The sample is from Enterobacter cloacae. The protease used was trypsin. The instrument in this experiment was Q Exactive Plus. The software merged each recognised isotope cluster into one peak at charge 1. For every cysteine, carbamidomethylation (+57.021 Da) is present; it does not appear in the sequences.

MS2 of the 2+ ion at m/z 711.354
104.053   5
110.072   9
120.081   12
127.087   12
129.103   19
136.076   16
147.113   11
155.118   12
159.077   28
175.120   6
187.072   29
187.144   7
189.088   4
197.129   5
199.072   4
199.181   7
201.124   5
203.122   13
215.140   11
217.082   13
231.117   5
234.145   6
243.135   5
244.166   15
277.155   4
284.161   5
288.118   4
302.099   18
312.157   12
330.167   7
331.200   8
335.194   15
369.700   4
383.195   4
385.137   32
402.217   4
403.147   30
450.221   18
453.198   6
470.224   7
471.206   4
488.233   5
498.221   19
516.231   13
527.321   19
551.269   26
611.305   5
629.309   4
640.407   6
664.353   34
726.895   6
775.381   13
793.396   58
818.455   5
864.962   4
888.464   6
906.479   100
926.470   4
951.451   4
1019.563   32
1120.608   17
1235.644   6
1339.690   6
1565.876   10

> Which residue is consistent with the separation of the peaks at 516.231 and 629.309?
Measured gap 113.078 versus residue mass 113.084: a match to leucine or isoleucine (L/I).

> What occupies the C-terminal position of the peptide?
The residue is lysine (K).

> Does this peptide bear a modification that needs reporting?
Nope.

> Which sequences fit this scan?
DADTLLELTDTSK
Assignment confidence: secure

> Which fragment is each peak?
y1 (147.11); y2 (234.15); y3 (335.19); y4 (450.22); y5 (551.27); y6 (664.35); y7 (793.40); y8 (906.48); y9 (1019.56); y10 (1120.61); y11 (1235.64); b2 (187.07); b3 (302.10); b4 (403.15); b5 (516.23); b6 (629.31); y1-H2O (129.10); y7-H2O (775.38); y8-H2O (888.46); b4-H2O (385.14); b5-H2O (498.22); b6-H2O (611.31); a2 (159.08); a5 (488.23); internal TL-CO (187.14); internal TS (189.09); internal TL-H2O (197.13); internal DT-H2O (199.07); internal TL (215.14); internal DT (217.08); internal LE (243.14); internal ADT (288.12); internal DTL-H2O (312.16); internal DTL (330.17)

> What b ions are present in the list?
b2, b3, b4, b5 and b6.

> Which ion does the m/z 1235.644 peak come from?
You are looking at y11 at m/z 1235.644, which corresponds to the last 11 residues (DTLLELTDTSK), charge 1+.

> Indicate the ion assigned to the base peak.
Ion: y8. m/z: 906.479. Corresponds to the last 8 residues (LELTDTSK), charge 1+.

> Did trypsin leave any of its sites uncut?
No, none.